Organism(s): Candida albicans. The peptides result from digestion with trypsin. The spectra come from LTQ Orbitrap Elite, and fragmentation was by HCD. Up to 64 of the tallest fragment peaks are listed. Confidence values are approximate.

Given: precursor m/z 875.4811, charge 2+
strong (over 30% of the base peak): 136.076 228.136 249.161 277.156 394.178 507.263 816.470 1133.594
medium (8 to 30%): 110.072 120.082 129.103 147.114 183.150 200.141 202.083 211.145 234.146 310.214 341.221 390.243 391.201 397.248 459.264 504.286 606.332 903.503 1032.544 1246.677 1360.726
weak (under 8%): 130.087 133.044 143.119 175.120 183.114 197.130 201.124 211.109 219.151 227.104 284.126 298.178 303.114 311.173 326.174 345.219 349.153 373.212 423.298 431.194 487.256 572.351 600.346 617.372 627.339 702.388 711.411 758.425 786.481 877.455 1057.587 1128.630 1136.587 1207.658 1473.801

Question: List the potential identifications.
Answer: YILNLTESPIVIC[Carbamidomethyl]SK
Certainty: 99%
Runners-up: none

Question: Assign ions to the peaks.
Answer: {"y1-H2O": 129.103, "y1-NH3": 130.087, "imm(C(cam))": 133.044, "imm(Y)": 136.076, "y1": 147.114, "int(PI-CO)": 183.150, "int(LN-CO)": 200.141, "int(PI)": 211.145, "int(LN)": 228.136, "y2": 234.146, "a2": 249.161, "b2": 277.156, "int(SPI)": 298.178, "int(PIV)": 310.214, "int(ILN)": 341.221, "b3": 390.243, "y3": 394.178, "int(SPIV)": 397.248, "int(PIVI)": 423.298, "b4-NH3": 487.256, "b4": 504.286, "y4": 507.263, "b5-NH3": 600.346, "y5": 606.332, "b5": 617.372, "y6-NH3": 702.388, "y7": 816.470, "y8": 903.503, "y9": 1032.544, "y10": 1133.594, "y11": 1246.677, "y12": 1360.726, "y13": 1473.801}

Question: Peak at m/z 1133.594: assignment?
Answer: m/z 1133.594 = y10; the last 10 residues (TESPIVICSK), charge 1+.

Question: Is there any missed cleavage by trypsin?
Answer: Missed cleavages: none.